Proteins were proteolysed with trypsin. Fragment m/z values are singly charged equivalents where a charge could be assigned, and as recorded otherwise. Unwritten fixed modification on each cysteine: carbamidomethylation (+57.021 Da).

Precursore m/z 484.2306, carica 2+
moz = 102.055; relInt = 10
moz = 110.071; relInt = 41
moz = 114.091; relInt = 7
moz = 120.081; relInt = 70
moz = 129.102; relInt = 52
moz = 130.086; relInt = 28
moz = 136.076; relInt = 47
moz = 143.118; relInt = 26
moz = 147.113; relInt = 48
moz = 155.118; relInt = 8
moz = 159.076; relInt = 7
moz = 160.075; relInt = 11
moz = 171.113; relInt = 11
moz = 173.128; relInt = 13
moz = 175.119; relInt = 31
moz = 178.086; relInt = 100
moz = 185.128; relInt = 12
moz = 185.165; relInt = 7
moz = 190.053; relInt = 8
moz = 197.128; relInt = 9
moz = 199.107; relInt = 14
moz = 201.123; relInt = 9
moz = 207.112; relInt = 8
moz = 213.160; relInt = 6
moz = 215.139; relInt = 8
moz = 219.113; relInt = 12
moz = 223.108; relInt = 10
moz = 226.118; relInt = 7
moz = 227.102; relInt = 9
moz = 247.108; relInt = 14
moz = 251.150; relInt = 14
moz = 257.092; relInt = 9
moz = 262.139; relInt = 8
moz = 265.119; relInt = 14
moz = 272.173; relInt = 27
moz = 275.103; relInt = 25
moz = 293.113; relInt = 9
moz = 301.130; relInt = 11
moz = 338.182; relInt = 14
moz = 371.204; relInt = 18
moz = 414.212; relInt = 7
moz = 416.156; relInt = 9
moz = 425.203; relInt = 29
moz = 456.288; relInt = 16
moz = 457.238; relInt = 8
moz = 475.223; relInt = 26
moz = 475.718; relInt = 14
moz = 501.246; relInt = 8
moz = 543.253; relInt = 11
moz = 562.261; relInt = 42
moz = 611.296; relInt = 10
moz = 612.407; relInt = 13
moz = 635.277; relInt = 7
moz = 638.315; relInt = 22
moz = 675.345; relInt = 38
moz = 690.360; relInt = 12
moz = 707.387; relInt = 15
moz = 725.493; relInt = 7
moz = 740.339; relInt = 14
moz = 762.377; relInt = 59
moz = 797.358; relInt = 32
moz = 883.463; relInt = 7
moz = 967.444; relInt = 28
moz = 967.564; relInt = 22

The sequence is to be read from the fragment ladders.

The 2+ precursor ion, m/z 484.2306, has neutral mass 966.447 Da.

With water plus a proton (19.018) as the starting point, the y ladder from the C-terminus reads:
y1 147.113: +128.095 = K
y2 262.139: +115.026 = D
y3 425.203: +163.064 = Y
y4 562.261: +137.058 = H
y5 675.345: +113.084 = L/I
y6 762.377: +87.032 = S
Intact peptide (MH+) less the final y ion: 205.08 = Y with the terminal +42.01

The b ions, taken from the N-terminus, build up from a proton (1.007):
b2 293.113: +292.106 = a gap that could be E + Y
b4 543.253: +250.140 = a gap that could be H + L/I
Gap between the last b ion and the whole peptide (MH+, less water): 406.19 = a stretch of undetermined residues

Spectrum assigned to (ac)-YSIHYDK (calc. 966.445 Da). These steps cannot tell L from I.

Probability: 85%
Fragment assignments:
110.071,Imm-H
129.102,y1-H2O
130.086,y1-NH3
136.076,Imm-Y
147.113,y1
173.128,internal SI-CO
178.086,a1
201.123,internal SI
251.150,internal IH
262.139,y2
265.119,a2
275.103,b2-H2O
293.113,b2
301.130,internal HY
338.182,internal SIH
414.212,internal IHY
416.156,internal HYD
425.203,y3
475.223,p-H2O^2
475.718,p-NH3^2
501.246,internal SIHY
543.253,b4
562.261,y4
675.345,y5
762.377,y6